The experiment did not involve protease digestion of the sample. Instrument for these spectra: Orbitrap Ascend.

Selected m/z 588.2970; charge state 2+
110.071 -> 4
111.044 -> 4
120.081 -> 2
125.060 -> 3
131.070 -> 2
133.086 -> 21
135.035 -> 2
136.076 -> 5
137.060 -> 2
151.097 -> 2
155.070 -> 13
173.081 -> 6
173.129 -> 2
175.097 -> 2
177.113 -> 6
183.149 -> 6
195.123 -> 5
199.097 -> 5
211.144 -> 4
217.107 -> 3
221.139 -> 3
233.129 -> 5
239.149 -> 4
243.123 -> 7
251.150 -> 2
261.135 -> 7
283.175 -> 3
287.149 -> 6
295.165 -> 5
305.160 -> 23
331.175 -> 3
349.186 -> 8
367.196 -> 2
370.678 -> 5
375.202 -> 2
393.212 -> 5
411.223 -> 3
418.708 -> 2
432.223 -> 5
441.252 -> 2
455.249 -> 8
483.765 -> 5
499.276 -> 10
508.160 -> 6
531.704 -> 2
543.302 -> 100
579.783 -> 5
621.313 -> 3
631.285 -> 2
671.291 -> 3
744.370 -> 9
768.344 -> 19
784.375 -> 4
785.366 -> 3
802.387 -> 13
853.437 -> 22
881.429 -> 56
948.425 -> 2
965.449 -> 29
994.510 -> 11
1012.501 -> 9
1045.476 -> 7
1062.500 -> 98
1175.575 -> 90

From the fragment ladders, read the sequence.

The 2+ precursor at m/z 588.2970 corresponds to a neutral mass of 1174.579 Da.

Start at 19.018 (water plus a proton) and follow the y series from the C-terminus:
y2 295.165: +276.147 = a gap that fits L/I + Y (order open)
y3 432.223: +137.058 = H
y(n) 802.387: +370.164 = a stretch of undetermined residues
y(n) 965.449: +163.062 = Y
y(n) 1062.500: +97.051 = P
The last y ion falls 113.09 short of MH+, which corresponds to L/I

Start at 1.007 (a proton) and follow the b series from the N-terminus:
b2 211.144: +210.137 = a gap that fits L/I + P (order open)
b(n) 744.370: +533.226 = a stretch of undetermined residues
b(n) 881.429: +137.059 = H
b(n) 994.510: +113.081 = L/I
Final b -> MH+ less water: 163.07 = Y

So far the sequence reads LPY(370.164 Da)HLY, with masses in place of the unread parts. Mass does not tell L from I, so L stands for either.

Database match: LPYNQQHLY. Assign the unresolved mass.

Gap 370.164 -> NQQ (370.160)
Its calculated mass is 1174.577 Da, and the precursor gives 1174.579.

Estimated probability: 99%
Assigned peaks: 295.17 (y2), 432.22 (y3), 802.39 (y6), 965.45 (y7), 1062.50 (y8), 211.14 (b2), 744.37 (b6), 881.43 (b7), 994.51 (b8), 785.37 (y6-NH3), 948.43 (y7-NH3), 1045.48 (y8-NH3), 183.15 (a2), 853.44 (a7), 579.78 (precursor-NH3^2+), 631.29 (PYNQQ internal), 768.34 (PYNQQH internal), 110.07 (H immonium), 136.08 (Y immonium)